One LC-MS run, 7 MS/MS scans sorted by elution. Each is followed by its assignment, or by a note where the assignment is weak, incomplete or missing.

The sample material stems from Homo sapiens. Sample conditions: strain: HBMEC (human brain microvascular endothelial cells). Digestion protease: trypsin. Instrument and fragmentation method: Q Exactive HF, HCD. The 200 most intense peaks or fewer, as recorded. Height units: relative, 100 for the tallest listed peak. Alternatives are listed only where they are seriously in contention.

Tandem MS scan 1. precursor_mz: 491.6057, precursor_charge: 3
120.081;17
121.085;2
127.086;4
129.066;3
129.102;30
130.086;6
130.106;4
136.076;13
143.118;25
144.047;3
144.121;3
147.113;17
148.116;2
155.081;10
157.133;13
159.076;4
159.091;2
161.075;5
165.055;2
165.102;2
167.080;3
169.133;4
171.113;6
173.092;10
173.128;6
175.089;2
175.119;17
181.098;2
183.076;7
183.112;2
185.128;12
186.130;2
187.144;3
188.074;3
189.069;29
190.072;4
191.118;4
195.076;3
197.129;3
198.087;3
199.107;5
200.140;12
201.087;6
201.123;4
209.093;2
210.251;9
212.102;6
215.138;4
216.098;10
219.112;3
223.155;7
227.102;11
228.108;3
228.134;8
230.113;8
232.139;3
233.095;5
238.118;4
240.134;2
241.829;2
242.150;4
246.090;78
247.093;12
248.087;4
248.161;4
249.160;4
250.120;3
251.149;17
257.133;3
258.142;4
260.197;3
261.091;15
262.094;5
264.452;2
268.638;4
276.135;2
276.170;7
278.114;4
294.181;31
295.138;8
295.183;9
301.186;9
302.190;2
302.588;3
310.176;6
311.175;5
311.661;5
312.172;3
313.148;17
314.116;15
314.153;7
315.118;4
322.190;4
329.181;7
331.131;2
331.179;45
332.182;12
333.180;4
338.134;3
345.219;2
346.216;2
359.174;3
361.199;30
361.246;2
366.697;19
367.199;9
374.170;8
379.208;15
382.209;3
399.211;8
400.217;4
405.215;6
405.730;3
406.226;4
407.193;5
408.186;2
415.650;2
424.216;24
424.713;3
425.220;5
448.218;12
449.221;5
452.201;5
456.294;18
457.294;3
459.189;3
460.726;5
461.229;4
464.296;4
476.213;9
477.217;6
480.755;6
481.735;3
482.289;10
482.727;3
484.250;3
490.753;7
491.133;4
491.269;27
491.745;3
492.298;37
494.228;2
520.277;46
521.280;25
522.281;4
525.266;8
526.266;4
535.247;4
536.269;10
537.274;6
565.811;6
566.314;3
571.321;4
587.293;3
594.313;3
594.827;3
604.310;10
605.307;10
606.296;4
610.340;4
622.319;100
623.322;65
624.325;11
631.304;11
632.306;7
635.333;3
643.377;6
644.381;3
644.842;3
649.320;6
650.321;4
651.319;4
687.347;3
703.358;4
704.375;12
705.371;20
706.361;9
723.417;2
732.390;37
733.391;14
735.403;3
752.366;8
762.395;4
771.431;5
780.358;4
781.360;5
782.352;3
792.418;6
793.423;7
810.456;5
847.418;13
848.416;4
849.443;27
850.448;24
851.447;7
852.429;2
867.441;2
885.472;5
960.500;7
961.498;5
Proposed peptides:
1. IATGGIIDPVHSHR (probable)
Intensity explained: 13% | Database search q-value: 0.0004 | Residues whose order the peaks leave open: I1-A2, G5-I6, S12-H13
Identified fragments: y(6) (732.390) | y(7)++ (424.216) | y(6)++ (366.697) | y(1) (175.119) | y(6) isotope (733.391) | y(7) (847.418) | a(2) (157.133) | b(2) (185.128) | y(4) (536.269) | y(6)++ isotope (367.199) | y(3) (399.211) | y(8) (960.500) | y(8)++ (480.755) | y(10)++ (565.811) | y(4) isotope (537.274) | y(8) isotope (961.498) | y(3) isotope (400.217) | y(7) isotope (848.416) | y(4)++ (268.638) | y(10)++ isotope (566.314) | y(12)++ (644.842) | y(11)++ (594.313) | y(5) (635.333) | b(5)-H2O (382.209) | b(2) isotope (186.130)

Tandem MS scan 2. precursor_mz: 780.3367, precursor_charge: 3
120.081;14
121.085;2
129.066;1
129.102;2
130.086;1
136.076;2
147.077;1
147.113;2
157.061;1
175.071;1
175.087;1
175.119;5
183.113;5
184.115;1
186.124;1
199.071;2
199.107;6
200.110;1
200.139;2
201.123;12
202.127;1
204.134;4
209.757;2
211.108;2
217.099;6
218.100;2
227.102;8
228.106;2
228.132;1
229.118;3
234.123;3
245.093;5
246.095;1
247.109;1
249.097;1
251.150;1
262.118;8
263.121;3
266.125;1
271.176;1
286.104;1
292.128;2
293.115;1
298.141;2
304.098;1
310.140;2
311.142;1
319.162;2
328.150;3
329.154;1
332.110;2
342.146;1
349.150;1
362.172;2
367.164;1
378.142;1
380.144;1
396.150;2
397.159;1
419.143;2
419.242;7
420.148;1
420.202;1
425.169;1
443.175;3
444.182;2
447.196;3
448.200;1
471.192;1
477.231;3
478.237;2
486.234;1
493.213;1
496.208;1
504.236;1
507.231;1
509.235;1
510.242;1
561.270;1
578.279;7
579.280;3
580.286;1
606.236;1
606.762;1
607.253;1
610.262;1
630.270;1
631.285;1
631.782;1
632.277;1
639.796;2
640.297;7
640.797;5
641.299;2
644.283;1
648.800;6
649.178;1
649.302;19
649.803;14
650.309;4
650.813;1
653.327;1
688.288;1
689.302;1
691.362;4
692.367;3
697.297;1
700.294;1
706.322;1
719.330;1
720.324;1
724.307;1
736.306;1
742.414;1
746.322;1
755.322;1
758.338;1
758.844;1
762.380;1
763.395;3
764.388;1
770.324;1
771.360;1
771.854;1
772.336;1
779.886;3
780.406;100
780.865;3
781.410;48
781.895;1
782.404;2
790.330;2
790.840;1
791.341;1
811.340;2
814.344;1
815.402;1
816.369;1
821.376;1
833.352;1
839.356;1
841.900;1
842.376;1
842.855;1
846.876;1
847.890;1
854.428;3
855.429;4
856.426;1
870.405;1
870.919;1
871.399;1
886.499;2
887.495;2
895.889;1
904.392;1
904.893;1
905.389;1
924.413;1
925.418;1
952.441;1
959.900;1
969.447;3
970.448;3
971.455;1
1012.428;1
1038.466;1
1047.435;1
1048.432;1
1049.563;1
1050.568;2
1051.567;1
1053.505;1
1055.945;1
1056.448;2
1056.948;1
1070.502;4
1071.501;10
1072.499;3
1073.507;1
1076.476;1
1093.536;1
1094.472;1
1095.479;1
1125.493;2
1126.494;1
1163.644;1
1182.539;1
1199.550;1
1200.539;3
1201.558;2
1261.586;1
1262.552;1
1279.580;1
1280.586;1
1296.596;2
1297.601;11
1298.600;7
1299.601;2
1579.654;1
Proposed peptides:
1. EVSSEDIADMHSNLSNYHQY (probable)
Intensity explained: 11% | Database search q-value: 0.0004 | Source protein: Phosphatidylinositol 5-phosphate 4-kinase type-2 gamma (PIP4K2C, Q8TBX8) | Organism: Homo sapiens | Residues whose order the peaks leave open: E1-V2, S4-E5, A8-D9, Q19-Y20
Identified fragments: a(2) (201.123) | b(2) (229.118) | y(3) (447.196) | b(2)-H2O (211.108) | y(2) (310.140) | y(2)-H2O (292.128) | y(9) (1125.493) | b(3)-H2O (298.141) | imm Y (136.076) | y(6) (811.340) | y(13)++ (790.330) | y(18)++ isotope (1056.448) | y(2)-NH3 (293.115) | y(18)++ (1055.945) | y(14)++ (846.876) | a(2) isotope (202.127) | y(10) (1262.552) | y(10)++ (631.782) | y(15)++ (904.392) | y(6)-H2O++ (397.159) | y(15)++ 2nd isotope (905.389) | y(15)++ isotope (904.893) | y(9) isotope (1126.494) | y(17)++ (1012.428) | y(3) isotope (448.200) | y(18)++ 2nd isotope (1056.948) | y(11)++ (697.297) | y(8) (1038.466) | y(2) isotope (311.142) | y(13) (1579.654) | y(7) (924.413) | y(7) isotope (925.418) | y(15)-NH3++ (895.889) | y(18)-NH3++ (1047.435) | y(11)-H2O++ (688.288) | y(16)-H2O++ (959.900) | y(5) (724.307) | y(4) (610.262)

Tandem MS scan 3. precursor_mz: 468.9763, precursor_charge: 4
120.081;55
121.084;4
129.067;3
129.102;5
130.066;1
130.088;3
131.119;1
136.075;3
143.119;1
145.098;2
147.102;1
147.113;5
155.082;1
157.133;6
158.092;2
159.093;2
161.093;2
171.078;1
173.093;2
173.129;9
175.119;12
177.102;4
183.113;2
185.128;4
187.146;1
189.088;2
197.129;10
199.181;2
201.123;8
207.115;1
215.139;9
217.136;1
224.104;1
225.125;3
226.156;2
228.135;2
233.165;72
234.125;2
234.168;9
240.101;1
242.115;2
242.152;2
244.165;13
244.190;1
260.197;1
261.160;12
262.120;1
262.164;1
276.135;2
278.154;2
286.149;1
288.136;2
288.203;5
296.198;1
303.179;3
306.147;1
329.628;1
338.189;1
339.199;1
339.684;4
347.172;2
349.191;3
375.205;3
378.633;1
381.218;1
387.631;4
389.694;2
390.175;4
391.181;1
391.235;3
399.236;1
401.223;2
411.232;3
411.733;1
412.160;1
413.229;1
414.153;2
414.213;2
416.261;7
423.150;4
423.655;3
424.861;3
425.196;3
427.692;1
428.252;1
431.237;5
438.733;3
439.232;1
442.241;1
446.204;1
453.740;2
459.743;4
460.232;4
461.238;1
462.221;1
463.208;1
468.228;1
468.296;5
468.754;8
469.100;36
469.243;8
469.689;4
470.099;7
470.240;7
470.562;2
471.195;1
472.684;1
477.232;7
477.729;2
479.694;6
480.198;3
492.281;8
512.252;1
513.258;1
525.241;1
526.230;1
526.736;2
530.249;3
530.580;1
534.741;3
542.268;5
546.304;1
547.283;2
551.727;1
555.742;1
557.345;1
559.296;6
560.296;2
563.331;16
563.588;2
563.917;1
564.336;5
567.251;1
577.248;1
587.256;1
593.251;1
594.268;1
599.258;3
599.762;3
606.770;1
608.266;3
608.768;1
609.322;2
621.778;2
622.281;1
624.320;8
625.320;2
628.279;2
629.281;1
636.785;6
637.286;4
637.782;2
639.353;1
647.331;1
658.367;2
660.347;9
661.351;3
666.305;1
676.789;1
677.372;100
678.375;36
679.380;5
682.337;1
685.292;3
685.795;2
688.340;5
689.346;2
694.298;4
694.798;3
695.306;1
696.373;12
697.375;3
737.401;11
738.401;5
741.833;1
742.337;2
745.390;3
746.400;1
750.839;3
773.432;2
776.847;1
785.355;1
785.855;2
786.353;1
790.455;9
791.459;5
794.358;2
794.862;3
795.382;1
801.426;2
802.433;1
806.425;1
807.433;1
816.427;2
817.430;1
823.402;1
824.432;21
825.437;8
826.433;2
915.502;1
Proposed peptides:
1. IATSLDGFDVASVQQQR with a calcium ion in place of two protons (+37.947 Da) (unlocalised) (likely)
Identified fragments: imm F (120.081) | y(1) (175.119) | a(2) (157.133) | y(4) (559.296) | y(11)++ (636.785) | y(3) (431.237) | y(4)-NH3 (542.268) | y(12)++ (694.298) | imm F isotope (121.084) | b(2) (185.128) | y(11)++ isotope (637.286) | y(14)++ isotope (794.862) | y(6) (745.390) | y(10)++ (608.266) | y(13)++ (750.839) | y(12)-H2O++ (685.292) | y(2) (303.179) | y(9)++ (534.741) | y(12)++ isotope (694.798) | y(3)-NH3 (414.213) | y(7) (816.427) | y(13)-NH3++ (742.337) | y(14)++ (794.358) | y(4) isotope (560.296) | y(11)-NH3++ (628.279) | y(12)-H2O++ isotope (685.795) | y(1)-NH3 (158.092) | y(5) (658.367) | y(14)-NH3++ (785.855) | y(14)-H2O++ (785.355) | y(10)++ isotope (608.768) | y(8) (915.502) | y(14)-NH3++ isotope (786.353) | y(9)-NH3++ (526.230) | y(13)-H2O++ (741.833) | y(2)-NH3 (286.149) | y(6) isotope (746.400) | y(7) isotope (817.430) | y(12)++ 2nd isotope (695.306)

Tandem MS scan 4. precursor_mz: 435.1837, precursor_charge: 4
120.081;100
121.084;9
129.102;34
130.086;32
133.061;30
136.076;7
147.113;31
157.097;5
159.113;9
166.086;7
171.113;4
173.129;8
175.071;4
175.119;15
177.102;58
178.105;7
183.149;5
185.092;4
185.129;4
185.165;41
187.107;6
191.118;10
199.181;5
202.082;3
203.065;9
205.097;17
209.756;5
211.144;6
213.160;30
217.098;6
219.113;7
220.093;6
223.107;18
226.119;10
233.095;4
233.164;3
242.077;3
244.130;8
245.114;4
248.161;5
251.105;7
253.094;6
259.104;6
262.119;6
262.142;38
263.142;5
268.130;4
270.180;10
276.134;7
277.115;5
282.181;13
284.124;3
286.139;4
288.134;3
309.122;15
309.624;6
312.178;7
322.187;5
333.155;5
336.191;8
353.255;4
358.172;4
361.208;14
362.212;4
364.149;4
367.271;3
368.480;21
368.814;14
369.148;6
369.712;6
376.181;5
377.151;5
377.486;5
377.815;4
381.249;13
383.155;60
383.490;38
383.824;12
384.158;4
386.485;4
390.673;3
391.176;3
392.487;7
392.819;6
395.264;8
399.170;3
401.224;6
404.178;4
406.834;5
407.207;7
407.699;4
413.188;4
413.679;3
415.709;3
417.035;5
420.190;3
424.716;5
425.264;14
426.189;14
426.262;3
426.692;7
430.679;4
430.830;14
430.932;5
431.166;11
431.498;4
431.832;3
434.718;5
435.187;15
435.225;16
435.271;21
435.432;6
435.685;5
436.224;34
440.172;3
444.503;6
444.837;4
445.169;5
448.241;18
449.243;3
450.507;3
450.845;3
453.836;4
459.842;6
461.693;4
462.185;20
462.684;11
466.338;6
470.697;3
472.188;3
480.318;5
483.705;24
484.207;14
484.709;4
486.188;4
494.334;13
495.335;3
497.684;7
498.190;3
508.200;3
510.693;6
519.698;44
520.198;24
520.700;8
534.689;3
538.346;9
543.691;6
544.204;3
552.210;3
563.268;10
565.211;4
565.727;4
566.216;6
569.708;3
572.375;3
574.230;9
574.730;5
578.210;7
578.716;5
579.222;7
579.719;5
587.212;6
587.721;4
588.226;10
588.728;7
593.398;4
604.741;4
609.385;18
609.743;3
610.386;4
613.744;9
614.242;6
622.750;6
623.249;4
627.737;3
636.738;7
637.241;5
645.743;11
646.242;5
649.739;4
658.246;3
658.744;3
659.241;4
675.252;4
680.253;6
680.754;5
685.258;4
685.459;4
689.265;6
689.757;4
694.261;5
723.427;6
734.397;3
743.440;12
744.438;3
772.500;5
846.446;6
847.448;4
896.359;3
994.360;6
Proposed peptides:
1. GFAFVTFDDHDSVDK and a calcium ion in place of two protons (+37.947 Da), position not fixed by the fragments (probable)
Identified fragments: imm F (120.081) | a(2) (177.102) | y(2) (262.142) | y(1)-H2O (129.102) | y(1)-NH3 (130.086) | y(1) (147.113) | y(4) (448.241) | b(2) (205.097) | y(3) (361.208) | b(11)++ (645.743) | b(10)++ (588.226) | y(5) (563.268) | imm F isotope (121.084) | y(2)-H2O (244.130) | b(10)++ isotope (588.728) | b(11)-H2O++ (636.738) | b(3) (276.134) | b(10)-H2O++ (579.222) | a(2) isotope (178.105) | b(12)-H2O++ (680.253) | b(12)++ (689.265) | b(10)-H2O++ isotope (579.719) | b(12)-H2O++ isotope (680.754) | b(11)++ isotope (646.242) | b(11)-H2O++ isotope (637.241) | y(2) isotope (263.142) | parent-NH3++++ (430.932) | y(3) isotope (362.212) | y(11)-NH3++ (649.739) | y(13)++++ (384.158) | parent-H2O++++ (430.679) | y(2)-NH3 (245.114) | y(7)-H2O++ (399.170) | y(4) isotope (449.243)

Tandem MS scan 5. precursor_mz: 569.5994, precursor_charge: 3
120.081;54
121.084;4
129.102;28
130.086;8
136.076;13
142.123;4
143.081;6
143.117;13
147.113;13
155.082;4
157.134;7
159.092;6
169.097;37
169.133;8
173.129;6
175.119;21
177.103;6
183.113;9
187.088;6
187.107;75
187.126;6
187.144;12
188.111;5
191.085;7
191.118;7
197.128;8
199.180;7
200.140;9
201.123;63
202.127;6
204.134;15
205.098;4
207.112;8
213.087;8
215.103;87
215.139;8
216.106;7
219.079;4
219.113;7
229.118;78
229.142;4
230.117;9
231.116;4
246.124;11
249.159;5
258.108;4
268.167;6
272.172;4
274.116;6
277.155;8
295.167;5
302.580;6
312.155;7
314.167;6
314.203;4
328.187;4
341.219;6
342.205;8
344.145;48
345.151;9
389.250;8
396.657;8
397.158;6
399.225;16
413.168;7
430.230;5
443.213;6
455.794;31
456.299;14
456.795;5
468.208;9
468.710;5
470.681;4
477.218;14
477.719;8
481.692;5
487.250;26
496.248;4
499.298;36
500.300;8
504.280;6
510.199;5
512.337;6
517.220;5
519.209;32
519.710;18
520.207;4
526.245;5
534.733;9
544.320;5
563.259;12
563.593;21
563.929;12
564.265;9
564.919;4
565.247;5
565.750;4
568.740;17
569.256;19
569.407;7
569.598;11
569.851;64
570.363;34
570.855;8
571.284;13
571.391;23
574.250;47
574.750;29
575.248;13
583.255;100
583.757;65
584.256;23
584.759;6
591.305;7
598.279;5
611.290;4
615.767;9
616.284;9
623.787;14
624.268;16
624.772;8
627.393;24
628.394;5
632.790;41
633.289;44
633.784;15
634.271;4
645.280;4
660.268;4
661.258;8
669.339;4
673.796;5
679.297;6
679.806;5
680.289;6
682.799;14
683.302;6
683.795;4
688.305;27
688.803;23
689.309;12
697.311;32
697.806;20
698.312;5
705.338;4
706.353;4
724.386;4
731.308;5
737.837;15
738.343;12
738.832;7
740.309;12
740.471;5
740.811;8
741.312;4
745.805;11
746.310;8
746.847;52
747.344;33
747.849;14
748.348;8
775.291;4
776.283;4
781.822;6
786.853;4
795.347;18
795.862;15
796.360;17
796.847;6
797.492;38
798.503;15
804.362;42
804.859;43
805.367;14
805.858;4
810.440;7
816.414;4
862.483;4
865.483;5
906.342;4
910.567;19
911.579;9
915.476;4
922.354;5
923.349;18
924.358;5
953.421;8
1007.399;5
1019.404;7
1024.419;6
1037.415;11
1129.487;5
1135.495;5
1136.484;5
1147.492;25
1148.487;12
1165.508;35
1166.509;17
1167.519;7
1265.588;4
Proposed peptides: not identified

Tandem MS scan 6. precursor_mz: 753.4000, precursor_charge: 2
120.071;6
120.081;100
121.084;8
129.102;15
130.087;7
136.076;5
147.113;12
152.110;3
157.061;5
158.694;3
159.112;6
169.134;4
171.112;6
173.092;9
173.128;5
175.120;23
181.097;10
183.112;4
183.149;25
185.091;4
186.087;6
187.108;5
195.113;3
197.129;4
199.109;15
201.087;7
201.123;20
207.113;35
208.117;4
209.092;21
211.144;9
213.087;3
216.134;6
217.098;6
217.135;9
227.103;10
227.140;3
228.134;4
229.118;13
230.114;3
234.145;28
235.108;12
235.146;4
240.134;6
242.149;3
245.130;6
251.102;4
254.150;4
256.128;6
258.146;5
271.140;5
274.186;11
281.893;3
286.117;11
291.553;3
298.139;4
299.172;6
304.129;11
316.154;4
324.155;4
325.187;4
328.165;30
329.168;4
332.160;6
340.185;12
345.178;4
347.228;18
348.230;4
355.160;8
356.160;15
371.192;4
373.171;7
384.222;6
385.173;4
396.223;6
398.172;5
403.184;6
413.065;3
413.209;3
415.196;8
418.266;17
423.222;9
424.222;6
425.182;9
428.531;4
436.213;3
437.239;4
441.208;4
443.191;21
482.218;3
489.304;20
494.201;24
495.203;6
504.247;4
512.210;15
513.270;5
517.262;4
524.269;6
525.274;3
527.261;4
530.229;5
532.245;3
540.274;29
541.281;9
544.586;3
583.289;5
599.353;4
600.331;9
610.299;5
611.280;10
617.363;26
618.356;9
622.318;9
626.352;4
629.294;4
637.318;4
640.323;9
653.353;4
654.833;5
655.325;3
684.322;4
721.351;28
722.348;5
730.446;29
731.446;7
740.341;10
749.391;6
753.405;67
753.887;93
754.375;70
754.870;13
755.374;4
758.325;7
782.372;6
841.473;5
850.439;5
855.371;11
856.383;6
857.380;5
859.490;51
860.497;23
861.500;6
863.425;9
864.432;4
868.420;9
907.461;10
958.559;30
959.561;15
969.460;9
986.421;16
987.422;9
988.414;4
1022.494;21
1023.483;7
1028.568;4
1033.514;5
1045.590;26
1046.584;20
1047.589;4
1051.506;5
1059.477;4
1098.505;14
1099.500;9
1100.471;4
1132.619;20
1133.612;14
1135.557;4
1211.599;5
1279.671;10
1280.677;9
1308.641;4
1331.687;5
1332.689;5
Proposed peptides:
1. EPFSSVEIQAALSK (confident)
Intensity explained: 40% | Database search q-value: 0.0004 | Source protein: DNA replication licensing factor MCM3 (MCM3, P25205) | Organism: Homo sapiens | Residues whose order the peaks leave open: E1-P2
Identified fragments: imm F (120.081) | y(8) (859.490) | internal FS-CO (207.113) | y(9) (958.559) | y(7) (730.446) | y(2) (234.145) | y(10) (1045.590) | y(6) (617.363) | y(8) isotope (860.497) | b(2)-H2O (209.092) | b(4)-H2O (443.191) | internal LS (201.123) | y(11) (1132.619) | y(5) (489.304) | y(3) (347.228) | y(4) (418.266) | a(2) (199.109) | y(9) isotope (959.561) | b(3)-H2O (356.160) | y(1)-H2O (129.102) | internal VE (229.118) | y(1) (147.113) | internal FS (235.108) | b(2) (227.103) | y(6)-NH3 (600.331) | internal PF-CO (217.135) | imm F isotope (121.084) | y(7) isotope (731.446) | y(1)-NH3 (130.087) | internal SSVE (403.184) | y(8) 2nd isotope (861.500) | y(2)-H2O (216.134) | internal IQAA (384.222) | internal PFS (332.160) | internal SV-CO (159.112) | internal PF (245.130) | internal FS-H2O (217.098) | internal LS-CO (173.128) | internal SV (187.108) | internal QAA (271.140) | y(8)-H2O (841.473) | b(5)-H2O (530.229) | y(2) isotope (235.146) | y(6)-H2O (599.353) | internal EIQ (371.192) | y(10)-NH3 (1028.568) | b(6)-H2O (629.294) | y(3) isotope (348.230) | internal LS-H2O (183.112) | internal FS-CO isotope (208.117) | internal IQ (242.149)

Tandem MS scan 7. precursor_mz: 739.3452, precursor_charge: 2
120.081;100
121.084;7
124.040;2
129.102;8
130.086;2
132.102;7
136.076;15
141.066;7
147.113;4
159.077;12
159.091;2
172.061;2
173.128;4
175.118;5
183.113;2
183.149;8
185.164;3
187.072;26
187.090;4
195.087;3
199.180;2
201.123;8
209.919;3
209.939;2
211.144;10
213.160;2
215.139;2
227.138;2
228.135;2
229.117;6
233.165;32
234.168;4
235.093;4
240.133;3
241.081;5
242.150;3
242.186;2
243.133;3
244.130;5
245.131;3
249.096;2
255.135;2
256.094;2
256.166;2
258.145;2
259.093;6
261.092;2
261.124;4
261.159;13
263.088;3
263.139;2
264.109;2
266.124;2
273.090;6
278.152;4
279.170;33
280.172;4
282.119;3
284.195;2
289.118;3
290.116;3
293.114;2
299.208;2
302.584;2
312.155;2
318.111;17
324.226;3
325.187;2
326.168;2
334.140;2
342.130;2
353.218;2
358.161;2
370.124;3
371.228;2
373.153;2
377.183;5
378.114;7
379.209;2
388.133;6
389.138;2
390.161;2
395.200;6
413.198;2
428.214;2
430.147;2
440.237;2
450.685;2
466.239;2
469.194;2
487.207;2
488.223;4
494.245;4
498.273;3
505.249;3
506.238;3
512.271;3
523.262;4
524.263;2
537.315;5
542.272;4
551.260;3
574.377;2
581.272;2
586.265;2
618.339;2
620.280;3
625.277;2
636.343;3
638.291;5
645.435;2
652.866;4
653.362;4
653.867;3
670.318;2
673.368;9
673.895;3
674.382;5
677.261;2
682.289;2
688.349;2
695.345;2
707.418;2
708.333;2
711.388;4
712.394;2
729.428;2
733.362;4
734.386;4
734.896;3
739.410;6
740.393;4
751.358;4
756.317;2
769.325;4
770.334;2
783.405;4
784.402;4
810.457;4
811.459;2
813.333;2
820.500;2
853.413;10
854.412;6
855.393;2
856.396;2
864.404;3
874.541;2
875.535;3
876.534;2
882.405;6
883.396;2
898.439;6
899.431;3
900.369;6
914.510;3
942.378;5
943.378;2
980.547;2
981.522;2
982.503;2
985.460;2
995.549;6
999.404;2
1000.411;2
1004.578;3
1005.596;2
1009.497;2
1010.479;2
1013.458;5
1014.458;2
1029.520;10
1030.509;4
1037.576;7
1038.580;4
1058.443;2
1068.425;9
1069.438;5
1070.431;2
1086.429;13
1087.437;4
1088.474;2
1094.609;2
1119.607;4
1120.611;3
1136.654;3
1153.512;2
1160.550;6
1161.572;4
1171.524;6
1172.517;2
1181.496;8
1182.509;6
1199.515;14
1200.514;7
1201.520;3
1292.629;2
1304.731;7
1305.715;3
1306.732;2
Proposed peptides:
1. GEMMDLQHGSLFL (confident)
Intensity explained: 39% | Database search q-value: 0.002 | Residues whose order the peaks leave open: G1-E2
Identified fragments: imm F (120.081) | y(2) (279.170) | b(2) (187.072) | b(3) (318.111) | b(11) (1199.515) | y(2)-H2O (261.159) | b(10) (1086.429) | a(2) (159.077) | y(9) (1029.520) | y(6) (673.368) | b(10)-H2O (1068.425) | b(11)-H2O (1181.496) | b(11) isotope (1200.514) | imm F isotope (121.084) | internal MMD (378.114) | y(1) (132.102) | b(11)-H2O isotope (1182.509) | a(11) (1171.524) | b(8) (942.378) | y(2) isotope (280.172) | b(10) isotope (1087.437) | y(7)-H2O (783.405) | y(7)-H2O isotope (784.402) | y(8) (914.510) | internal HGS (282.119) | internal GSL-H2O (240.133) | b(11) 2nd isotope (1201.520) | a(3) (290.116) | a(11) isotope (1172.517) | b(9) (999.404) | internal GSL (258.145) | internal HGS-H2O (264.109) | internal LQH (379.209) | b(6) (677.261) | b(8) isotope (943.378) | a(10) (1058.443) | b(9) isotope (1000.411)